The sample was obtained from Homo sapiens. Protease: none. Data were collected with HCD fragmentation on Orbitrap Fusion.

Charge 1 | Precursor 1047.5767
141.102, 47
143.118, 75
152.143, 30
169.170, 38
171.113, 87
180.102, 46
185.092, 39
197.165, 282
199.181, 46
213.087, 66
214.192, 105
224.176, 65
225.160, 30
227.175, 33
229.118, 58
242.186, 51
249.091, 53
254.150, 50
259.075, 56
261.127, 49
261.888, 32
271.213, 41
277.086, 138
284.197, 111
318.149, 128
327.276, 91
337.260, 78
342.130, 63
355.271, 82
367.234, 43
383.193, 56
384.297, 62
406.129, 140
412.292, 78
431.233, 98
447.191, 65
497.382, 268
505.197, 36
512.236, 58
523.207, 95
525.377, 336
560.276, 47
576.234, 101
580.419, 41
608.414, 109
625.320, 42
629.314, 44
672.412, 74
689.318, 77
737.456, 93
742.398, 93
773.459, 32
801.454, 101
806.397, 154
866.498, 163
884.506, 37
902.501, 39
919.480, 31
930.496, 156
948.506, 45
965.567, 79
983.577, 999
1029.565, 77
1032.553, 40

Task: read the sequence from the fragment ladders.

The neutral mass of the precursor (m/z 1047.5767, 1+) is 1046.569 Da.

y series read C-terminus first; origin at water plus a proton (19.018):
y(n) 523.207: +504.189 = an unresolved gap
y(n) 806.397: +283.190 = an unresolved gap
y(n) 919.480: +113.083 = L/I
The gap from the last y ion to the whole peptide (MH+) is 128.10, which corresponds to K

b ladder, read from the N-terminal end, beginning with a proton (1.007):
b2 242.186: +241.179 = a gap that could be K + L/I
b3 355.271: +113.085 = L/I
b4 412.292: +57.021 = G
b5 525.377: +113.085 = L/I
b6 672.412: +147.035 = M(+15.99)
b7 801.454: +129.042 = E
b8 930.496: +129.042 = E
Taking water and the last b ion from MH+ leaves 99.07 = V

Match: KIIGIM(ox)EEV, calculated mass 1046.568 Da. The steps do not tell L from I, so the letters chosen there are not shown by the ladders.

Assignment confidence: near certain, 99%
Explained peaks: 983.577 [p-CH4SO], 525.377 [b5], 497.382 [a5], 866.498 [b8-CH4SO], 930.496 [b8], 806.397 [y7], 406.129 [int M(ox)EE], 318.149 [int GIM(ox)], 284.197 [int IIG], 608.414 [b6-CH4SO], 214.192 [a2], 801.454 [b7], 431.233 [int IGIM(ox)], 523.207 [y4], 742.398 [y7-CH4SO], 737.456 [b7-CH4SO], 327.276 [a3], 355.271 [b3], 412.292 [b4], 1029.565 [p-H2O], 672.412 [b6], 447.191 [int GIM(ox)E], 384.297 [a4], 229.118 [y2-H2O], 242.186 [b2], 629.314 [y6-CH4SO], 902.501 [a8], 505.197 [y4-H2O], 773.459 [a7], 919.480 [y8]